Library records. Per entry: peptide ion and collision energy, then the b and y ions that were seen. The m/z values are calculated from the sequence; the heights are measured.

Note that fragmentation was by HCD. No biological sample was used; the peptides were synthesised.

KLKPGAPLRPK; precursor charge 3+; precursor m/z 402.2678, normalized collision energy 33
147.113 | 241 y1
242.186 | 1097 b2
244.166 | 746 y2
298.200 | 149 b6(2+)
305.705 | 6504 y5(2+)
341.224 | 455 y6(2+)
346.726 | 75 b7(2+)
369.735 | 62 y7(2+)
370.281 | 319 b3
400.267 | 1561 y3
418.261 | 3538 y8(2+)
481.319 | 229 b9(2+)
482.309 | 2874 y9(2+)
513.351 | 5015 y4
524.355 | 155 b5
538.851 | 226 y10(2+)
595.393 | 640 b6
610.404 | 10000 y5
681.441 | 764 y6
738.462 | 1970 y7
835.515 | 3816 y8

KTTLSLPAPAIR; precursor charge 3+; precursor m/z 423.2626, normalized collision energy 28
175.119 | 377 y1
228.650 | 3774 y4(2+)
230.150 | 81 b2
264.169 | 48 y5(2+)
266.160 | 49 b5(2+)
288.203 | 189 y2
312.695 | 5107 y6(2+)
322.703 | 79 b6(2+)
359.240 | 651 y3
369.237 | 138 y7(2+)
371.229 | 563 b7(2+)
444.282 | 286 b4
456.293 | 10000 y4
527.330 | 1682 y5
531.314 | 2415 b5
624.383 | 5830 y6
644.398 | 5142 b6
737.467 | 50 y7
812.488 | 442 b8

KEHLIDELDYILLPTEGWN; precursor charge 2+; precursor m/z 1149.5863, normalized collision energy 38
133.061 | 2712 y1
258.145 | 1461 b2
319.140 | 3586 y2
376.162 | 706 y3
395.204 | 2825 b3
508.288 | 4734 b4
547.280 | 4919 b9(2+)
606.252 | 611 y5
621.372 | 6646 b5
628.812 | 4265 b10(2+)
703.305 | 10000 y6
736.399 | 3926 b6
741.896 | 810 b12(2+)
816.389 | 1589 y7
865.441 | 3691 b7
978.525 | 3555 b8
1093.552 | 7246 b9
1256.616 | 6670 b10
1369.700 | 4160 b11
1482.784 | 1007 b12

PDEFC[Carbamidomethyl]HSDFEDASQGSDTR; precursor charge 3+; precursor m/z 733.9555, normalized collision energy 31
175.119 | 726 y1
213.087 | 2742 b2
268.127 | 581 y5(2+)
276.167 | 10000 y2
332.156 | 612 y6(2+)
342.130 | 2162 b3
375.672 | 748 y7(2+)
391.194 | 343 y3
393.647 | 560 b6(2+)
437.163 | 466 b7(2+)
478.226 | 1530 y4
489.198 | 792 b4
494.677 | 3779 b8(2+)
535.247 | 9966 y5
568.211 | 1013 b9(2+)
632.732 | 2053 b10(2+)
649.229 | 616 b5
663.306 | 4412 y6
690.246 | 7705 b11(2+)
750.338 | 6919 y7
769.280 | 685 b13(2+)
821.375 | 3584 y8
856.334 | 619 y15(2+)
873.320 | 424 b7
936.402 | 3396 y9
988.346 | 1306 b8
994.390 | 895 y17(2+)
1051.903 | 1285 y18(2+)
1065.444 | 1221 y10
1135.415 | 720 b9
1212.513 | 641 y11
1264.458 | 575 b10
1327.540 | 771 y12
1379.484 | 750 b11
1414.572 | 782 y13
1450.522 | 505 b12

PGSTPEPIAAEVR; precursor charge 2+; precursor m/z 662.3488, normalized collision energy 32
155.081 | 1453 b2
175.119 | 404 y1
242.114 | 1216 b3
274.187 | 1136 y2
343.161 | 1636 b4
378.224 | 568 y7(2+)
403.230 | 135 y3
440.214 | 43 b5
474.267 | 285 y4
491.272 | 523 y9(2+)
541.796 | 191 y10(2+)
545.304 | 602 y5
569.257 | 392 b6
658.388 | 190 y6
755.441 | 4578 y7
779.393 | 45 b8
850.430 | 64 b9
884.484 | 718 y8
921.468 | 35 b10
981.536 | 10000 y9
1050.510 | 140 b11
1082.584 | 521 y10
1169.616 | 622 y11
1226.638 | 905 y12

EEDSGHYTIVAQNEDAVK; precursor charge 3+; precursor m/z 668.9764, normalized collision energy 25
147.113 | 1298 y1
259.092 | 504 b2
317.218 | 462 y3
402.198 | 1214 y7(2+)
437.717 | 1487 y8(2+)
487.251 | 1072 y9(2+)
516.717 | 800 b9(2+)
566.251 | 997 b10(2+)
675.331 | 4919 y6
675.849 | 712 y12(2+)
803.389 | 5591 y7
816.405 | 895 y15(2+)
873.918 | 1656 y16(2+)
874.427 | 10000 y8
919.343 | 1677 b8
973.495 | 3418 y9
1032.427 | 2756 b9
1131.495 | 834 b10
1202.532 | 560 b11

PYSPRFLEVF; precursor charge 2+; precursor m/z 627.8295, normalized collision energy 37
166.086 | 4470 y1
261.123 | 2803 b2
265.155 | 1108 y2
301.158 | 188 b5(2+)
348.155 | 1053 b3
374.692 | 194 b6(2+)
431.235 | 446 b7(2+)
495.756 | 987 b8(2+)
601.309 | 743 b5
748.378 | 594 b6
810.451 | 331 y6
861.462 | 1170 b7
907.504 | 3669 y7
990.504 | 10000 b8
994.536 | 7837 y8
1089.573 | 717 b9
1157.599 | 5811 y9

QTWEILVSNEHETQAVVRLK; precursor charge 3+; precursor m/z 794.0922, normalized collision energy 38
147.113 | 5039 y1
230.114 | 3855 b2
260.197 | 982 y2
416.193 | 1033 b3
416.298 | 1652 y3
515.366 | 4045 y4
545.235 | 1337 b4
590.844 | 1804 y10(2+)
614.435 | 1849 y5
685.472 | 5381 y6
755.902 | 5703 y13(2+)
805.436 | 4937 y14(2+)
813.531 | 1761 y7
861.979 | 4983 y15(2+)
914.578 | 10000 y8
918.521 | 1592 y16(2+)
1043.621 | 9629 y9
1180.680 | 5928 y10
1423.765 | 1187 y12
1510.797 | 3118 y13

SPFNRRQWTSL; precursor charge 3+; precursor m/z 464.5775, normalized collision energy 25
132.102 | 2302 y1
185.092 | 421 b2
219.134 | 1637 y2
320.182 | 69 y3
379.706 | 46 b6(2+)
443.736 | 179 b7(2+)
473.764 | 61 y7(2+)
530.786 | 457 y8(2+)
536.775 | 703 b8(2+)
587.299 | 5225 b9(2+)
604.320 | 5107 y9(2+)
630.815 | 10000 b10(2+)
652.847 | 2373 y10(2+)

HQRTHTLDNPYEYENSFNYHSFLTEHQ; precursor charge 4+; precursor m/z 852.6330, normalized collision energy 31
147.076 | 2249 y1
266.125 | 1671 b2
284.135 | 4922 y2
330.670 | 886 b5(2+)
381.194 | 2006 b6(2+)
413.178 | 1044 y3
422.226 | 429 b3
437.736 | 1311 b7(2+)
495.249 | 6270 b8(2+)
499.738 | 694 y8(2+)
514.226 | 2389 y4
523.274 | 606 b4
552.271 | 10000 b9(2+)
600.797 | 2954 b10(2+)
627.310 | 1224 y5
660.332 | 1890 b5
682.329 | 1577 b11(2+)
746.850 | 3479 b12(2+)
755.341 | 834 y12(2+)
761.380 | 589 b6
768.999 | 321 y18(3+)
774.378 | 1847 y6
812.363 | 1121 y13(2+)
828.382 | 881 b13(2+)
861.410 | 3975 y7
874.464 | 1027 b7
892.903 | 1176 b14(2+)
949.924 | 1284 b15(2+)
958.416 | 1174 y15(2+)
965.435 | 367 b23(3+)
989.491 | 3311 b8
993.440 | 750 b16(2+)
998.469 | 2542 y8
1022.937 | 618 y16(2+)
1066.975 | 567 b17(2+)
1103.534 | 3716 b9
1123.996 | 571 b18(2+)
1152.995 | 558 y18(2+)
1161.532 | 1135 y9
1205.528 | 605 b19(2+)
1275.575 | 967 y10
1422.644 | 423 y11
1493.649 | 469 y24(2+)
1509.676 | 591 y12

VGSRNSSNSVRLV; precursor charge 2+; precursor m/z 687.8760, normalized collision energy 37
118.086 | 134 y1
157.097 | 861 b2
231.170 | 875 y2
244.129 | 265 b3
301.156 | 145 b6(2+)
387.271 | 798 y3
400.230 | 853 b4
401.694 | 164 b8(2+)
445.210 | 491 b9(2+)
486.340 | 403 y4
514.273 | 416 b5
566.315 | 236 y10(2+)
572.794 | 4390 b11(2+)
573.372 | 537 y5
601.305 | 394 b6
609.831 | 413 y11(2+)
629.337 | 780 b12(2+)
638.342 | 10000 y12(2+)
687.415 | 2032 y6
774.447 | 1064 y7
802.380 | 723 b8
861.479 | 1798 y8
889.412 | 1211 b9
975.522 | 2079 y9
988.481 | 805 b10

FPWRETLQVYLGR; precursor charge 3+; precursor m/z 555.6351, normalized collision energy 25
175.119 | 1175 y1
232.140 | 882 y2
245.128 | 815 b2
254.648 | 730 y4(2+)
345.224 | 3001 y3
368.211 | 956 y6(2+)
409.203 | 770 b6(2+)
465.745 | 1070 b7(2+)
508.288 | 9188 y4
529.775 | 6882 b8(2+)
579.309 | 2990 b9(2+)
607.356 | 8274 y5
710.888 | 10000 y11(2+)
735.415 | 4549 y6
759.415 | 7019 y12(2+)
817.399 | 1184 b6
930.483 | 1166 b7
1058.542 | 1043 b8